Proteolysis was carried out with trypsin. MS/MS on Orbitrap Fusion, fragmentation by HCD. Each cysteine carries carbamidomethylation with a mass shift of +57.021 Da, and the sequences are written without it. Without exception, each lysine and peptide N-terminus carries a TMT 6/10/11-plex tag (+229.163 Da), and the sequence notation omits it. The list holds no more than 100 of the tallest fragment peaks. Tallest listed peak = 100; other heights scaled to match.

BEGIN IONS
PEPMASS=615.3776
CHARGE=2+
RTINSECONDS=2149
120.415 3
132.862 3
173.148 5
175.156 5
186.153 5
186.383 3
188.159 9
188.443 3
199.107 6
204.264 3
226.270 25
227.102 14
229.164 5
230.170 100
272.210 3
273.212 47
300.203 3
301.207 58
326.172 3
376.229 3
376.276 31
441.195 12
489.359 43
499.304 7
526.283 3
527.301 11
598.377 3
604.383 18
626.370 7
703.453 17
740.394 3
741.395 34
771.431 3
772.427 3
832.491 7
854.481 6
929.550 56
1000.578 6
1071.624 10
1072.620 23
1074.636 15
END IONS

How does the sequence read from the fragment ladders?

Charge 2+ and m/z 615.3776 put the neutral mass of the precursor at 1228.741 Da.

The y series goes from the C-terminus, and its starting value is water plus a proton (19.018):
y1 376.276: +357.258 = K(+229.16)
y2 489.359: +113.083 = L/I
y3 604.383: +115.024 = D
y4 703.453: +99.070 = V
y5 832.491: +129.038 = E
y6 929.550: +97.059 = P
The last y ion falls 300.20 short of MH+, which corresponds to A with the terminal +229.16

Reading the b ions from the N-terminus, with a proton (1.007) as the start:
b1 301.207: +300.200 = A with the terminal +229.16
b3 527.301: +226.094 = a gap (could be E + P, in either order)
b4 626.370: +99.069 = V
b5 741.395: +115.025 = D
b6 854.481: +113.086 = L/I
Mass difference, last b ion to MH+ minus H2O: 357.26 = K(+229.16)

Record: peptide APEVDIK, matched; mass 1228.743 Da, calculated. Telling L from I takes more than these masses.

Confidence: 0.99
Peak labels: internal PE-CO = 199.107 | internal PE = 227.102 | intact tag = 230.170 | a1 = 273.212 | b1 = 301.207 | internal PEV = 326.172 | y1 = 376.276 | internal PEVD = 441.195 | y2 = 489.359 | a3 = 499.304 | b3 = 527.301 | a4 = 598.377 | y3 = 604.383 | b4 = 626.370 | y4 = 703.453 | b5 = 741.395 | y5 = 832.491 | b6 = 854.481 | y6 = 929.550